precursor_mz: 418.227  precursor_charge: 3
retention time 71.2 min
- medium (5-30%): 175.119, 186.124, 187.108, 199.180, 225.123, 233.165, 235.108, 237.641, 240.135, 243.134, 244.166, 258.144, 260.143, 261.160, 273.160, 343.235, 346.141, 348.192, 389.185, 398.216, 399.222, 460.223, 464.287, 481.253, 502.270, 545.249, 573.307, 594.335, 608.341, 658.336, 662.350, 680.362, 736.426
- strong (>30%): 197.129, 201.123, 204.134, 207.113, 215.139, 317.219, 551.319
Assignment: MKEIAESFLGK (confidence 99%)
Formula: C56H93N13O17S
Matched intensity: 66%
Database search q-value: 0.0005
Residues whose order the peaks leave open: M1-K2, G10-K11
Peak assignments:
| m/z | ion |
|---|---|
| 204.134 | y2 |
| 317.219 | y3 |
| 464.287 | y4 |
| 551.319 | y5 |
| 680.362 | y6 |
| 260.143 | b2 |
| 389.185 | b3 |
| 502.270 | b4 |
| 573.307 | b5 |
| 186.124 | y2-H2O |
| 187.108 | y2-NH3 |
| 662.350 | y6-H2O |
| 207.113 | internal-SF-CO |
| 215.139 | internal-EI-CO |
| 225.123 | internal-EI-H2O |
| 233.165 | internal-FL-CO |
| 235.108 | internal-SF |
| 240.135 | internal-KE-H2O |
| 243.134 | internal-EI |
| 258.144 | internal-KE |
| 261.160 | internal-FL |
| 348.192 | internal-SFL |

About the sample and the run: The protease here was trypsin. What were the spectra measured on? Q Exactive.